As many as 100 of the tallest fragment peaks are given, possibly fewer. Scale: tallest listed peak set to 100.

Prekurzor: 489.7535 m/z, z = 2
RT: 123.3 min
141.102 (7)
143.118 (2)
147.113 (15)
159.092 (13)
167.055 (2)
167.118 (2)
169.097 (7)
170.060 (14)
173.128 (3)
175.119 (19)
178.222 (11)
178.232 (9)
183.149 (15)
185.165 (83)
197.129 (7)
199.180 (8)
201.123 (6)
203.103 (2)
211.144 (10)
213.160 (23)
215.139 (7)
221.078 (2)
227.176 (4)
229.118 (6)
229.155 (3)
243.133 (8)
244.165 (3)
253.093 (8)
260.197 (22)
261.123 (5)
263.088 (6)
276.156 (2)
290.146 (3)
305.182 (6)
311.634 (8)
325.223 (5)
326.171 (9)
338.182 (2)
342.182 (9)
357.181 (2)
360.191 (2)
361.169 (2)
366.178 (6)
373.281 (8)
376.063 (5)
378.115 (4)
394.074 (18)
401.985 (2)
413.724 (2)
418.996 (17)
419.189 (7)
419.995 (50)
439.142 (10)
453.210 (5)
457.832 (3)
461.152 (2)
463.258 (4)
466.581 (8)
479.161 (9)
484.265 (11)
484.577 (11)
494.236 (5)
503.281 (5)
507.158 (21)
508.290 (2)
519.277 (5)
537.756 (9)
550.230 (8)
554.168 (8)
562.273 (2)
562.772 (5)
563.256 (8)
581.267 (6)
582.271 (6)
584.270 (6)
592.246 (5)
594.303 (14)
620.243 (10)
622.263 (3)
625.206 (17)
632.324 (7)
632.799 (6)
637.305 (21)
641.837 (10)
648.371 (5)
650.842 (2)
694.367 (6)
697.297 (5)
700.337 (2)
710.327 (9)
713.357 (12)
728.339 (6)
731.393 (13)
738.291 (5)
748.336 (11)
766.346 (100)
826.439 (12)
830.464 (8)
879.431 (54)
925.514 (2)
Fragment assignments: 147.11 y1 +K, 260.20 y2 +I, 373.28 y3 +I, 637.31 y5 +C[Methylthio]D, 766.35 y6 +E, 879.43 y7 +L, 213.16 b2 +VL, 748.34 y6-18, 185.17 a2, 376.06 int EC[Methylthio]D-18, 378.12 int C[Methylthio]DI, 394.07 int EC[Methylthio]D, 507.16 int LEC[Methylthio]D
Candidate: VLEC[Methylthio]DIIK
Confidence: confident
Runners-up: none in contention
Modifications: methylthio (MMTS) blocking on C4
Elemental formula: C42H75N9O13S2
Bonds covered: 6 of 7
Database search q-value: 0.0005
Measured neutral mass: 977.492 Da
Order not fixed by the main ion series: C4-D5

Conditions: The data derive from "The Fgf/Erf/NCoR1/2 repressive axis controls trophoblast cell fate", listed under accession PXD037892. Taxonomy: Mus musculus. Experimental condition: strain: TSGFP trophoblast stem cell line; material: trophoblast stem cells; genotype: Tbl1x-3xFlag overexpression; treatment: PD0325901; dose: 3 µM; extract: anti-FLAG co-immunoprecipitation of nuclear extract, on-bead digest; method: Orbitrap Fusion Lumos. Proteolysis was carried out with trypsin. Fragmentation | HCD.